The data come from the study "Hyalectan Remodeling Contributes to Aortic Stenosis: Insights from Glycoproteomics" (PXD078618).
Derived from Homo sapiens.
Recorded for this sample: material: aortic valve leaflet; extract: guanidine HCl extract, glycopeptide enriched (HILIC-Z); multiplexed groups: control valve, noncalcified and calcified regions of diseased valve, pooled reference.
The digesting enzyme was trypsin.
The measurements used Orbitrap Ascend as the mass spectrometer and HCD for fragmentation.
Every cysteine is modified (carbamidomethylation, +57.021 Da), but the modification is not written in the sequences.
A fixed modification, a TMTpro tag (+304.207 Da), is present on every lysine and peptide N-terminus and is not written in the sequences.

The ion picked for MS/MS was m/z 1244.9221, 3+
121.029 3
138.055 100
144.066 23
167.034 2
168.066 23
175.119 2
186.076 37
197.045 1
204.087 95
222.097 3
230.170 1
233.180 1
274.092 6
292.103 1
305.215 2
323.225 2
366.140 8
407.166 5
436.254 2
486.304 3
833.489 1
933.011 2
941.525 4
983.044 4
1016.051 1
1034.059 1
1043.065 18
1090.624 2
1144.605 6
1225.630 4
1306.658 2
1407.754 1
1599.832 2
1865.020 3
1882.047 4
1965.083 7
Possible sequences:
- MIENGSLSFLPTLR plus an N-glycan near 1851 Da; its composition is open, very likely
Observed mass: 3731.744 Da
Peaks accounted for:
138.055	HexNAc fragment oxonium
204.087	HexNAc oxonium
186.076	HexNAc-H2O oxonium
144.066	HexNAc fragment oxonium
168.066	HexNAc-2H2O oxonium
1043.065	Y1++
366.140	HexHexNAc oxonium
1144.605	Y2++
1882.047	Y0
1225.630	Y3++
941.525	Y0++
486.304	y4
436.254	b1
1306.658	Y4++
175.119	y1
305.215	cleaved tag
1090.624	y10
833.489	y7